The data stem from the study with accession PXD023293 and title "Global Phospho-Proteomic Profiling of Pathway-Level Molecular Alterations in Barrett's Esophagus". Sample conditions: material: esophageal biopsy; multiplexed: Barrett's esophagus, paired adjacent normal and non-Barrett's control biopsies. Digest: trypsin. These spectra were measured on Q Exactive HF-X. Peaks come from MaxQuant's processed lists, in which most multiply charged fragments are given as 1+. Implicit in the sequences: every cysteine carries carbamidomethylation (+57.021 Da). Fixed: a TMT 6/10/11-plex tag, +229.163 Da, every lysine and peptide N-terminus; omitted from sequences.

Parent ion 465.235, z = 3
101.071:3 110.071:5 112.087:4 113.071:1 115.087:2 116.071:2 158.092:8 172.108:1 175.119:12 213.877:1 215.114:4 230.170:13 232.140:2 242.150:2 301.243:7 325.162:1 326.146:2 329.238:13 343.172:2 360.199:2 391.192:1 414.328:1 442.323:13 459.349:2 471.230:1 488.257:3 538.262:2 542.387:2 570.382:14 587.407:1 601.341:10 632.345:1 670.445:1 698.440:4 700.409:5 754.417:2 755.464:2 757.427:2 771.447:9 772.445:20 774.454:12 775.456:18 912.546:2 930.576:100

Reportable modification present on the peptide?
Modifications to report: none.

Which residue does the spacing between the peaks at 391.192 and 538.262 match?
Subtraction gives 147.070, which matches the residue mass of phenylalanine (F) (147.068).

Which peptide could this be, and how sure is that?
* VSSESHFSER | 99%

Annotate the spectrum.
immonium H	110.071
immonium R-NH3	112.087
y(1)-NH3+	158.092
y(1)+	175.119
whole tag	230.170
a(1)+	301.243
b(1)+	329.238
y(3)+	391.192
y(4)+	538.262
b(4)+	632.345

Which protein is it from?
E3 ubiquitin-protein ligase listerin (LTN1, O94822), residues 761 to 770.

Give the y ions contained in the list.
y1, y3 and y4.

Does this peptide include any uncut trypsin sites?
No missed sites.

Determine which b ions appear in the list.
b1 and b4.